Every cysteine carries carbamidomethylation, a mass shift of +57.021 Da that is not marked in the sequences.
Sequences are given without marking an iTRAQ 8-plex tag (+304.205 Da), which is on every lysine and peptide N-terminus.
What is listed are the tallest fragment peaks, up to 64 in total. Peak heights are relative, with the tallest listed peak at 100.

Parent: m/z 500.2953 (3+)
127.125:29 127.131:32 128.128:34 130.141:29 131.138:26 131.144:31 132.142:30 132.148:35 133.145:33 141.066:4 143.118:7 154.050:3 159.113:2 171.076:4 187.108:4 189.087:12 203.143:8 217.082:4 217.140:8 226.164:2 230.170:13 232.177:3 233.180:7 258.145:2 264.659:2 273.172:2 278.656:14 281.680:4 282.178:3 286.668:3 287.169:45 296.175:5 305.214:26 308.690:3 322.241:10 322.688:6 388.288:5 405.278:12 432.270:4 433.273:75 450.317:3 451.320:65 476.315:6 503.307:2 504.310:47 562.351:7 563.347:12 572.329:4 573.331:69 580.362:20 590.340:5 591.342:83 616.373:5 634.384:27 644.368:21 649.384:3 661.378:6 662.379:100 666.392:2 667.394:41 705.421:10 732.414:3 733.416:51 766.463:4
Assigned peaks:
159.113 → internal-VS-CO
187.108 → internal-VS
189.087 → internal-SE-CO
217.082 → internal-SE
226.164 → y1++
258.145 → internal-AVS
281.680 → y2-H2O++
282.178 → y2-H2O++ isotope
305.214 → whole tag
405.278 → a1
433.273 → b1
451.320 → y1
476.315 → a2
504.310 → b2
562.351 → y2-H2O
563.347 → a3
573.331 → b3-H2O
580.362 → y2
591.342 → b3
634.384 → a4
644.368 → b4-H2O
649.384 → y3-H2O
662.379 → b4
667.394 → y3
705.421 → a5
733.416 → b5
766.463 → y4
Candidate: QASAAVSEK
Match probability: 99%
Mods: only the fixed ones | Molecular formula: C50[13C]14H111N17[15N]2O21 | Precursor error: +1.9 ppm | Bonds covered: 8 of 8 | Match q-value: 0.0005 | Neutral mass: 1497.864 Da | Order taken from the database: none

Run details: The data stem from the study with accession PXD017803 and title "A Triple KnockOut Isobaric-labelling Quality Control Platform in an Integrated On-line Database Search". Species: Saccharomyces cerevisiae. Protein digestion was performed with trypsin. Method used for fragmentation: HCD.